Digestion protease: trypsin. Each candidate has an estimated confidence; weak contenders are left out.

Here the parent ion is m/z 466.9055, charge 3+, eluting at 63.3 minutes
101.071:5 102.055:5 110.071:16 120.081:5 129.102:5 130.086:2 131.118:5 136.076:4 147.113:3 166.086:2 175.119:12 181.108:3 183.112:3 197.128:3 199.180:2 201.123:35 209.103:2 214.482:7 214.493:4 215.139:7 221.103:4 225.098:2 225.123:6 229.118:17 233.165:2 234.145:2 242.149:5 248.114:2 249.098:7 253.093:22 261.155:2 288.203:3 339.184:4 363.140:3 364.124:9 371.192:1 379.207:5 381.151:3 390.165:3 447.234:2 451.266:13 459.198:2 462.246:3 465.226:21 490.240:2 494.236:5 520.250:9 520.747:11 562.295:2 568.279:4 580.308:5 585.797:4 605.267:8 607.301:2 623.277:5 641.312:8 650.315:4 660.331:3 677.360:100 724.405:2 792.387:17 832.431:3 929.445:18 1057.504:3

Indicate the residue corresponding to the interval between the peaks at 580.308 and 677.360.
That is a gap of 97.052, so it matches proline (P) (residue mass 97.053).

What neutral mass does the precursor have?
Multiplying (m/z − 1.00728) by 3 gives a neutral mass of 1397.695 Da.

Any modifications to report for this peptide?
No, there is none to report.

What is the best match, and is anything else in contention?
VELQHDPEYIR
Reliability: 99%
Alternatives: none found

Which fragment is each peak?
ion	m/z
imm Q	101.07
imm E	102.06
imm H	110.07
imm Y	136.08
y1+	175.12
a2+	201.12
int HD-CO	225.10
b2+	229.12
int LQ	242.15
int HD	253.09
y2+	288.20
y5++	339.18
int ELQ	371.19
int LQH	379.21
int QHD	381.15
int PEY	390.17
y3+	451.27
y7++	465.23
int LQHD	494.24
y8-H2O++	520.25
y8-NH3++	520.75
y4-H2O+	562.30
y4+	580.31
y9++	585.80
y10-H2O++	641.31
y10++	650.32
y5-NH3+	660.33
y5+	677.36
y6+	792.39
y7+	929.45
y8+	1057.50

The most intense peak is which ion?
You are looking at y5+ at m/z 677.360, which corresponds to the last 5 residues (PEYIR), charge 1+.